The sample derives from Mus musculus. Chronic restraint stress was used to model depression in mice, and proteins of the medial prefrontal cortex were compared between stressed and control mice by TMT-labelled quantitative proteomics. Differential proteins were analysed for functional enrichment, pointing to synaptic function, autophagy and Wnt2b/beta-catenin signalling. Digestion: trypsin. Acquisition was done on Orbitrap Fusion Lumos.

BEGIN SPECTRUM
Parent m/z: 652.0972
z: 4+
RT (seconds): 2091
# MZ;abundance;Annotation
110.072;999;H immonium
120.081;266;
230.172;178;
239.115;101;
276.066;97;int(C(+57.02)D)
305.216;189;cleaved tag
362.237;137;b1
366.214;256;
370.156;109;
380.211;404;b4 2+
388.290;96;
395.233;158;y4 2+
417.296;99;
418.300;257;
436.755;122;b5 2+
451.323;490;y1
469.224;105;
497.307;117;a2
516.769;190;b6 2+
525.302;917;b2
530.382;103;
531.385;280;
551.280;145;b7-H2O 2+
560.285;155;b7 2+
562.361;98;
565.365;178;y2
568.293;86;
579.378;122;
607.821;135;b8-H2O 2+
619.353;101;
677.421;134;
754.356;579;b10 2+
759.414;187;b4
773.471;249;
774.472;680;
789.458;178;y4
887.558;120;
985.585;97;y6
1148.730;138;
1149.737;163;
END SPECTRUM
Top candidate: (+304.21)-GYPHLC(+57.02)SIC(+57.02)DLPVHSNK(+304.21) (confidence 99%)
Modifications: a TMTpro tag on the N-terminus, carbamidomethylation on C6, carbamidomethylation on C9 and a TMTpro tag on K17 | Elemental formula: C102[13C]14H183N27[15N]4O32S2 | Theoretical neutral mass: 2604.3438 Da | Bonds covered: 11 of 16 | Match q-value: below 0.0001